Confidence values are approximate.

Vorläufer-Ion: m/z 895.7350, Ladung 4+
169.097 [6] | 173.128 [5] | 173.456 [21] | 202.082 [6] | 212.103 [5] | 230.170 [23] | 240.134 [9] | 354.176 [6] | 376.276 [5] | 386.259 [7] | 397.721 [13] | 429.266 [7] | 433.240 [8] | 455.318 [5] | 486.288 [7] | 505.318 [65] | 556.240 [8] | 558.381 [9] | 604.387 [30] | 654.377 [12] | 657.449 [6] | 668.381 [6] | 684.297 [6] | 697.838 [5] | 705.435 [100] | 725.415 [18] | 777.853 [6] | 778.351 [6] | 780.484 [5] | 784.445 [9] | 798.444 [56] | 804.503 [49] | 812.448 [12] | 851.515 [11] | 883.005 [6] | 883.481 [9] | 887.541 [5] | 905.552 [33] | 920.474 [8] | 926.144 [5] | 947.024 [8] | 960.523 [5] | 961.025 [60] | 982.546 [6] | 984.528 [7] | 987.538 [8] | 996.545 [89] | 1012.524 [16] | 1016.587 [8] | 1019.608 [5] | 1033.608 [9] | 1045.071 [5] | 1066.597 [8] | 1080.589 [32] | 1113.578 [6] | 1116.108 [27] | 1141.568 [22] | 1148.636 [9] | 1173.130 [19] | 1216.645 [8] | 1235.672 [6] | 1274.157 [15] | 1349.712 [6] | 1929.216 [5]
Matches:
1. [+229.1629]-AQGPAASAEEPK[+229.1629]PVEAPAANSDQTVTVK[+229.1629]E, probability 99%
Modified residues: a TMT 6/10/11-plex tag on the N-terminus, a TMT 6/10/11-plex tag on K12 and a TMT 6/10/11-plex tag on K28
Formula: C146[13C]12H258N37[15N]3O53
Matched intensity: 84%
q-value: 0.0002
Protein: Brain acid soluble protein 1 (BASP1, P80723)
Protein positions: 199-227
Species: Homo sapiens
Observed mass: 3578.911 Da
Stretches of unproven order: A1-Q2, P4-A5, P11-K12, P13-E15, K28-E29
Labelled peaks: {"y(2)": 505.318, "y(3)": 604.387, "y(4)": 705.435, "y(5)": 804.503, "y(6)": 905.552, "y(7)": 1033.608, "y(8)": 1148.636, "y(9)": 1235.672, "y(10)": 1349.712, "b(2)": 429.266, "b(3)": 486.288, "b(5)": 654.377, "b(6)": 725.415, "b(7)": 812.448, "b(8)": 883.481, "b(9)": 1012.524, "b(10)": 1141.568, "b(12) 2+": 798.444, "b(15) 2+": 961.025, "b(16) 2+": 996.545, "b(17) 2+": 1045.071, "b(18) 2+": 1080.589, "b(19) 2+": 1116.108, "b(20) 2+": 1173.130, "b(21) 2+": 1216.645, "b(22) 2+": 1274.157, "y(6)-H2O": 887.541, "y(7)-NH3": 1016.587, "b(16)-H2O 2+": 987.538, "a(9)": 984.528, "a(10)": 1113.578, "internal-PA": 169.097, "internal-NS": 202.082, "internal-PAA": 240.134, "internal-QGPA": 354.176, "internal-PK[+229.1629]": 455.318, "internal-PAANSD": 556.240, "internal-TVK[+229.1629]": 558.381, "internal-VTVK[+229.1629]": 657.449, "internal-PK[+229.1629]PVE": 780.484, "internal-PK[+229.1629]PVEA": 851.515, "intact tag": 230.170}

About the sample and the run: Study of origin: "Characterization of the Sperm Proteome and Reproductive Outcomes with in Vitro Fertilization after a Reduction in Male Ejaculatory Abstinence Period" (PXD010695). Organism: Homo sapiens. Cleavage enzyme: trypsin. Acquired on Orbitrap Fusion with HCD.